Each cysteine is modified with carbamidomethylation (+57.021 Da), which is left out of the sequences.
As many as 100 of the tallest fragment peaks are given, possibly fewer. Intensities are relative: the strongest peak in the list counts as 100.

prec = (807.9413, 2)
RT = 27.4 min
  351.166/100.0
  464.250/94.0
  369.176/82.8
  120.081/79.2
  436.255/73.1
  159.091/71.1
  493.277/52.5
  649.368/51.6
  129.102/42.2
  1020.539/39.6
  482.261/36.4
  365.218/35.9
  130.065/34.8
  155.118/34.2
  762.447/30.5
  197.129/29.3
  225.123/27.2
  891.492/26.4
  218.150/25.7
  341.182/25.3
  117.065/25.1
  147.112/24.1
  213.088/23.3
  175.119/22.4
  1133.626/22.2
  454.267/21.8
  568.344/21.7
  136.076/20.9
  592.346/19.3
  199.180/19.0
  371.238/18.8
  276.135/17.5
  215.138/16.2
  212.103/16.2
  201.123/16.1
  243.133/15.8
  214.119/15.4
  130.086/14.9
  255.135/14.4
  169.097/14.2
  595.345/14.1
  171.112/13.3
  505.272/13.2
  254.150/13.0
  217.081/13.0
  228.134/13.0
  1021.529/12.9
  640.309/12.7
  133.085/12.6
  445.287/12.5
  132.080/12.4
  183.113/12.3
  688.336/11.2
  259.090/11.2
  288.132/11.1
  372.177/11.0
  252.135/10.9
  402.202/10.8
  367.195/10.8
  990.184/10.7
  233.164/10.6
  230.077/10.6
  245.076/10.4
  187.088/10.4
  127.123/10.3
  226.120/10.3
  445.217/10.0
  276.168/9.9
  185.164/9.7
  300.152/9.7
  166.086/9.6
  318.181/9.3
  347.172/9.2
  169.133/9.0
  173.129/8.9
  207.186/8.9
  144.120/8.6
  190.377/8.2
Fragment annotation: 147.112 y1 +K, 218.150 y2 +A, 365.218 y3 +F, 436.255 y4 +A, 493.277 y5 +G, 592.346 y6 +V, 649.368 y7 +G, 762.447 y8 +L, 891.492 y9 +E, 1020.539 y10 +E, 1133.626 y11 +I, 225.123 b2 +(pyro)-QL, 369.176 b4 +GS, 482.261 b5 +I, 595.345 b6 +I, 129.102 y1-18, 130.086 y1-17, 201.123 y2-17, 351.166 b4-18, 464.250 b5-18, 197.129 a2, 254.150 a3, 341.182 a4, 454.267 a5, 171.112 LG internal, 214.119 GVG internal, 215.138 IE-28 internal, 228.134 VGA internal, 243.133 IE internal, 259.090 EE internal, 276.135 GAF internal, 347.172 GAFA internal, 372.177 IEE internal, 120.081 imm F
Putative IDs:
- (pyro)-QLGSIIEELGVGAFAK | high
Theoretical neutral mass: 1613.8665 Da | Error: +1.0 ppm | Share of listed intensity explained: 63% | Neutral mass: 1613.868 Da | Residues whose order the peaks leave open: Q1-L2, G3-S4

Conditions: The proteins were cleaved with trypsin. Acquired on Q Exactive with HCD.